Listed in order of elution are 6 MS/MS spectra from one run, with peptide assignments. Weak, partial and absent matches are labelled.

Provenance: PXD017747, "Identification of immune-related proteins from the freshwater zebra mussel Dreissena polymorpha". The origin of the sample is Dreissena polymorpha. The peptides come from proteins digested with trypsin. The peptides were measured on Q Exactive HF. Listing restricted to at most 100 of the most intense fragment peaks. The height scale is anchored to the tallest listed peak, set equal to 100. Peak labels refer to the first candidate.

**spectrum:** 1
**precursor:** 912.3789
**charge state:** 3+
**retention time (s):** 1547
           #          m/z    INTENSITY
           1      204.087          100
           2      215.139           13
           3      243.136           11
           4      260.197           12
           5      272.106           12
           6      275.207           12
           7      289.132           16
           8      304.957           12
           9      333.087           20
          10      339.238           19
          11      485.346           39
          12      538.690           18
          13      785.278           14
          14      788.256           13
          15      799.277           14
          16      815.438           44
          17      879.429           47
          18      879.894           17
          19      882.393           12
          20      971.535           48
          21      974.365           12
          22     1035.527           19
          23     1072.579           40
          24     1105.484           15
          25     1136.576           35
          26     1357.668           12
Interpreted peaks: 971.535: y9-CH4SO, 879.429: y7, 815.438: y7-CH4SO, 1072.579: y10-CH4SO, 485.346: y4, 1136.576: y10, 333.087: b3, 1035.527: y9, 339.238: internal-PLK, 799.277: b14++, 275.207: y2
Rank 1: GDC(+57.02)KGGTC(+57.02)HC(+57.02)DEGYTGVSC(+57.02)M(+15.99)PLKK via the M+2 peak
Probability correct: 90%
Modified residues: carbamidomethylation on C3, carbamidomethylation on C8, carbamidomethylation on C10, carbamidomethylation on C19 and oxidation on M20 | Elemental formula: C108H173N33O40S5 | Calculated mass: 2732.1121 Da

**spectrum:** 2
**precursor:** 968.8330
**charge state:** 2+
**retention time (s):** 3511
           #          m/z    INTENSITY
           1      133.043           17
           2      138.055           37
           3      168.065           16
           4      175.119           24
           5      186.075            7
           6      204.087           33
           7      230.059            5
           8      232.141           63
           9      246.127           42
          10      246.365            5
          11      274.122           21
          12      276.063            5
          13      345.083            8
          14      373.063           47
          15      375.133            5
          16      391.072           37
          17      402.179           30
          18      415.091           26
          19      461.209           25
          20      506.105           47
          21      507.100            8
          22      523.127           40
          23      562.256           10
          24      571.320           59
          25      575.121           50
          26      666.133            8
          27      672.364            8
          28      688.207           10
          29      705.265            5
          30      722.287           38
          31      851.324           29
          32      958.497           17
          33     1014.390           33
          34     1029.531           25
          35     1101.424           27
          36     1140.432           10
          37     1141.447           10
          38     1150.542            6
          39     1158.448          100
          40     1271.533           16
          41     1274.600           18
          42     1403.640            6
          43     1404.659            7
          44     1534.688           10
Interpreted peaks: 1158.448: y11, 232.141: y2, 506.105: b4, 373.063: b3-H2O, 246.127: internal-C(+57.02)L-CO, 523.127: internal-SC(+57.02)DC(+57.02), 722.287: y7, 391.072: b3, 1014.390: y9, 851.324: y8, 1101.424: y10, 461.209: y5, 175.119: y1, 274.122: internal-C(+57.02)L, 133.043: immonium C(cam), 1271.533: y12, 562.256: y6, 1140.432: y11-H2O, 666.133: b5, 705.265: y7-NH3, 276.063: internal-C(+57.02)D
Rank 1: C(+39.99)SC(+57.02)DC(+57.02)LGSYEC(+57.02)TGGDGR
Probability correct: 75%
Other possibilities: something else, 25%

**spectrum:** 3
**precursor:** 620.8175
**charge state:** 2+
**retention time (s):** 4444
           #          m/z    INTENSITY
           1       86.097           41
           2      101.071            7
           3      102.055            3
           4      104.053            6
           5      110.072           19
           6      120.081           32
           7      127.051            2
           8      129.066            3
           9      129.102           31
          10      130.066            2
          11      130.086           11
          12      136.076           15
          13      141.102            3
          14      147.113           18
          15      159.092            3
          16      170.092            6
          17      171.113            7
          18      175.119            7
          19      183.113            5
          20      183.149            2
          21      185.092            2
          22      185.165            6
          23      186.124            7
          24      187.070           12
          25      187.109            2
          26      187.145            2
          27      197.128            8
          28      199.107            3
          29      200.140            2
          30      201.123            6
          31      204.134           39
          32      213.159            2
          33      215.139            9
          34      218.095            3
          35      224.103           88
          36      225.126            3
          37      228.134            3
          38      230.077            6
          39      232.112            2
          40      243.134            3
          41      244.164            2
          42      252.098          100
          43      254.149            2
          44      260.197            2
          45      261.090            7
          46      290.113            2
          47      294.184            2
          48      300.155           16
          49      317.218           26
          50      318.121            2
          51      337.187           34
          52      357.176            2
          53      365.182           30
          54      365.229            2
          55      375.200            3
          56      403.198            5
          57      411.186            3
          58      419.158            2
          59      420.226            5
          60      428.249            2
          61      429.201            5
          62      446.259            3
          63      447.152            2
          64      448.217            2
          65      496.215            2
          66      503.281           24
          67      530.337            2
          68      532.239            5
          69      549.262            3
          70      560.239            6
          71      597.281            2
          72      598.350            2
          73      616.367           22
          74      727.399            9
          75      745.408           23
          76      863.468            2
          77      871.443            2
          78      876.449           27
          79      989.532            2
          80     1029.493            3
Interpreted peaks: 252.098: b3, 224.103: a3, 86.097: immonium L/I, 204.134: y2, 337.187: a4, 129.102: y1-H2O, 365.182: b4, 876.449: y8, 317.218: y3, 503.281: y5, 745.408: y7, 616.367: y6, 147.113: y1, 300.155: internal-ELG, 187.070: internal-GE, 130.086: y1-NH3, 215.139: internal-EL-CO, 727.399: y7-H2O, 186.124: y2-H2O, 171.113: internal-LG, 261.090: internal-ME, 104.053: immonium M, 102.055: immonium E, 446.259: y4, 243.134: internal-EL, 428.249: y4-H2O, 989.532: y9, 187.109: y2-NH3, 127.051: a2, 598.350: y6-H2O, 357.176: internal-GEIG
Rank 1: N(-17.03)GPLMELGEIGK
Probability correct: 70%
Other possibilities: something else, 30%

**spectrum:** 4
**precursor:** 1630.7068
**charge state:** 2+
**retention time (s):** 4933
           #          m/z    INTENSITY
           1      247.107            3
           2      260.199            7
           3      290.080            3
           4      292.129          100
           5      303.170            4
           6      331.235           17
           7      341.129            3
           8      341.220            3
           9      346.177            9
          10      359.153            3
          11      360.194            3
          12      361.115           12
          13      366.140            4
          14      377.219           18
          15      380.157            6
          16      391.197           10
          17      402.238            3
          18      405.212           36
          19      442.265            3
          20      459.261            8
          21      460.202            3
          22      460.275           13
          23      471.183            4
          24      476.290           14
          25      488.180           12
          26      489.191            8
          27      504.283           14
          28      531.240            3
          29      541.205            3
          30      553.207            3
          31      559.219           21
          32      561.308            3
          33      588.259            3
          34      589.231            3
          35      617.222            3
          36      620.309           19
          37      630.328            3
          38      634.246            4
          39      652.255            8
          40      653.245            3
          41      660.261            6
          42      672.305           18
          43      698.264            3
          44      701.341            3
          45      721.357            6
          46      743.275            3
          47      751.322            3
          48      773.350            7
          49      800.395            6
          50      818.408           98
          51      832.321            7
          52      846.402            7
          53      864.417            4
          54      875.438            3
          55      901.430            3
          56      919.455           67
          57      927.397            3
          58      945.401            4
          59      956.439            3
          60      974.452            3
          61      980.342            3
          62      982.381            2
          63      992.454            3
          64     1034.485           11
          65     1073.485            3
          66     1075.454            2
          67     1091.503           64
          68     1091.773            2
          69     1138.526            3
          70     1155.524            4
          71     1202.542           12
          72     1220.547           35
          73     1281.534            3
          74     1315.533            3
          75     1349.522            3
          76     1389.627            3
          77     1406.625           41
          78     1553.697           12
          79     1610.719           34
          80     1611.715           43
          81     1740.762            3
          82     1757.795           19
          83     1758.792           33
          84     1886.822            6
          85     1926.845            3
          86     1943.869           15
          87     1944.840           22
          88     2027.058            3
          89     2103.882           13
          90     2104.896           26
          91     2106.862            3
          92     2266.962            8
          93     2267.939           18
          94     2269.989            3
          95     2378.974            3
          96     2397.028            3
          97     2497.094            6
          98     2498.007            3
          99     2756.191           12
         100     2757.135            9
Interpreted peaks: 292.129: b3, 818.408: y7, 919.455: y8, 1091.503: y10, 1611.715: y14 13C, 1406.625: y12, 405.212: b4, 1220.547: y11, 1610.719: y14, 1758.792: y15 13C, 2104.896: y18 13C, 559.219: internal-PTC(+57.02)EA, 1757.795: y15, 620.309: y5, 377.219: a4, 672.305: internal-PTC(+57.02)EAI, 331.235: y3, 1943.869: y17, 476.290: a5, 504.283: b5, 2103.882: y18, 460.275: y4, 1553.697: y13, 1202.542: y11-H2O, 488.180: internal-WEGD, 1034.485: y9, 2266.962: y19, 846.402: b9-H2O, 260.199: y2, 800.395: y7-H2O, 721.357: y6, 1886.822: y16, 1155.524: b11, 864.417: b9, 341.220: internal-ALVG, 1073.485: y10-H2O, 974.452: b10-H2O, 290.080: internal-C(+57.02)E, 630.328: b7-H2O, 561.308: b6, 1926.845: y17-NH3, 1740.762: y15-NH3, 553.207: internal-TQYC(+57.02), 442.265: y4-H2O
Rank 1: GYALVGSDTQYC(+57.02)GEFGFWEGDTPTC(+57.02)EAIK via the M+2 peak
Probability correct: 99%
Modified residues: carbamidomethylation on C12 and carbamidomethylation on C25 | Elemental formula: C144H204N34O49S2 | Calculated mass: 3257.3958 Da

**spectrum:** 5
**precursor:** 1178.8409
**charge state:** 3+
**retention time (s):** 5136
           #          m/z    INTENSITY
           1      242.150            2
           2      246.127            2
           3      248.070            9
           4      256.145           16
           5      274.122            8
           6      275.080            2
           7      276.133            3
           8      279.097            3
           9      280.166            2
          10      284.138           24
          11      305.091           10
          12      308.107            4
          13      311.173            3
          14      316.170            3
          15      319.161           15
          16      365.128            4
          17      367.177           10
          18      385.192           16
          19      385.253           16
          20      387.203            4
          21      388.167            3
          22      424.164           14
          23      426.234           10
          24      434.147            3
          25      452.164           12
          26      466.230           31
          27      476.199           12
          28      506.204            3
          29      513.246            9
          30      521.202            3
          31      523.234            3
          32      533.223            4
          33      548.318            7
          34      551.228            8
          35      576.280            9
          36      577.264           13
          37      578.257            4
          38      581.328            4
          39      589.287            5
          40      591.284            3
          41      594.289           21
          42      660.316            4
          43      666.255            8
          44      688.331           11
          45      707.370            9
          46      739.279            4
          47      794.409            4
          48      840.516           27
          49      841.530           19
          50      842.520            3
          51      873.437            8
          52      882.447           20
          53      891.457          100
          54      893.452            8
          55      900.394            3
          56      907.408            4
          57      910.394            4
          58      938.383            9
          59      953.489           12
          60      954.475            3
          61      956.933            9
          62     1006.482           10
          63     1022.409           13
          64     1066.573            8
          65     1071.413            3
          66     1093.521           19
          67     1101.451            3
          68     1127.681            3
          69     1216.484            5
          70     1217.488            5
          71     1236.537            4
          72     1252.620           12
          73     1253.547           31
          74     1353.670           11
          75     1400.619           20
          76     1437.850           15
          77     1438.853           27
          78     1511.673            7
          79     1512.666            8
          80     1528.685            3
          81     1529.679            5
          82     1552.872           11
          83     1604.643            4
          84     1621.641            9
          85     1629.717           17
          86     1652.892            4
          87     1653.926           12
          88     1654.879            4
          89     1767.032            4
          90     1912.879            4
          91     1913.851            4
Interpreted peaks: 891.457: y8, 466.230: y4, 1253.547: y11, 284.138: internal-PW, 594.289: y5, 1400.619: y12, 1093.521: y10, 1629.717: y14, 256.145: internal-PW-CO, 319.161: y3, 424.164: a4, 577.264: y5-NH3, 452.164: b4, 688.331: internal-PSLQFD, 305.091: b3, 426.234: internal-PSLQ, 1006.482: y9, 576.280: y5-H2O, 1621.641: b15, 956.933: y16++, 707.370: y6, 938.383: b9, 513.246: internal-PWTQ, 248.070: b2, 551.228: b5, 873.437: y8-H2O, 1217.488: b11 13C, 1216.484: b11, 1529.679: y13 13C, 794.409: y7, 308.107: internal-FC(+57.02), 910.394: a9, 365.128: internal-C(+57.02)GF, 533.223: b5-H2O, 1236.537: y11-NH3, 1912.879: y16, 660.316: internal-PWTQF, 388.167: internal-C(+57.02)GGI, 434.147: b4-H2O, 1528.685: y13, 1101.451: b10, 523.234: a5, 276.133: internal-QF, 279.097: internal-YD, 275.080: internal-C(+57.02)GG, 242.150: internal-LQ
Rank 1: SC(+57.02)GFVC(+57.02)GGIYDYAGNPWTQFC(+57.02)SDPSLQFDGK via the M+1 peak
Probability correct: 99%
Modified residues: carbamidomethylation on C2, carbamidomethylation on C6 and carbamidomethylation on C21 | Elemental formula: C156H217N39O50S3 | Calculated mass: 3532.4799 Da

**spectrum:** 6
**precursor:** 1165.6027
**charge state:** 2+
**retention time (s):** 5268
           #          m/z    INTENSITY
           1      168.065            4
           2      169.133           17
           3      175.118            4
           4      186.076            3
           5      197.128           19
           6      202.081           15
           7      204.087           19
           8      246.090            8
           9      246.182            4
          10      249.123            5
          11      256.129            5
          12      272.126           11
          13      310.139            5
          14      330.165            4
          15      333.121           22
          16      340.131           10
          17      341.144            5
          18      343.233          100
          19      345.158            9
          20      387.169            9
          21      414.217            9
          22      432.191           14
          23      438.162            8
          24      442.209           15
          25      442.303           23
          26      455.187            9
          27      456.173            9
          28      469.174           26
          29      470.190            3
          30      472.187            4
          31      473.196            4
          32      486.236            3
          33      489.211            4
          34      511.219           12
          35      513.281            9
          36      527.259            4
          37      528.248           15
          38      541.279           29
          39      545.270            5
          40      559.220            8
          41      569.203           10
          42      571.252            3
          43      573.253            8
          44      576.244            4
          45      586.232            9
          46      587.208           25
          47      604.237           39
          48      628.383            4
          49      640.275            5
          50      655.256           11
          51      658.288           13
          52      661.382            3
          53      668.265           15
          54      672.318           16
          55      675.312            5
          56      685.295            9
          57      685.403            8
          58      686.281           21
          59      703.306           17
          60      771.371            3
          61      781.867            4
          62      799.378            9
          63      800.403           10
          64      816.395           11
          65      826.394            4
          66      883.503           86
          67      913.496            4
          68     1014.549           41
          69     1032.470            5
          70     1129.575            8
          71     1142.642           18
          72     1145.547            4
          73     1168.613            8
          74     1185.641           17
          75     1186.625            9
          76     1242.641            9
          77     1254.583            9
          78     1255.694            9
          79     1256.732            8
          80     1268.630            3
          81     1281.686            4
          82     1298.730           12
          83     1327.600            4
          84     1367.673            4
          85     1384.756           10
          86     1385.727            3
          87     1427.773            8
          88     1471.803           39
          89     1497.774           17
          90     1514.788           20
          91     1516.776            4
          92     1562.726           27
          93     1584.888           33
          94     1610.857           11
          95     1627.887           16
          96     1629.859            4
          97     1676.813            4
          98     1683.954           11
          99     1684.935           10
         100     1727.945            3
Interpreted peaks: 343.233: y3, 883.503: y8, 1014.549: y9, 604.237: b6, 541.279: internal-PTGWV, 587.208: b6-NH3, 442.303: y4, 333.121: internal-SNM, 686.281: b7-NH3, 1514.788: y13, 197.128: internal-VP, 1497.774: y13-NH3, 169.133: internal-VP-CO, 1185.641: y10, 703.306: b7, 1627.887: y14, 202.081: internal-SN, 442.209: internal-PTGW, 432.191: internal-VSNM, 1298.730: y11, 816.395: b8, 1610.857: y14-NH3, 272.126: b3, 345.158: internal-NMV, 455.187: b5-H2O, 456.173: b5-NH3, 513.281: internal-IK(+43.01)MP, 685.295: b7-H2O, 586.232: b6-H2O, 387.169: internal-MPTG, 246.090: internal-NM, 685.403: y6, 1168.613: y10-NH3, 1427.773: y12, 675.312: a7, 256.129: internal-PTG, 341.144: b4-H2O, 1032.470: b10, 1145.547: b11, 246.182: y2, 576.244: a6, 330.165: internal-ISE, 1281.686: y11-NH3, 628.383: y5, 473.196: b5
Rank 1: DGVSNMVISEIK(+43.01)MPTGWVPVK
Probability correct: 90%
Modified residues: carbamylation on K12 | Elemental formula: C103H168N26O31S2 | Calculated mass: 2329.1810 Da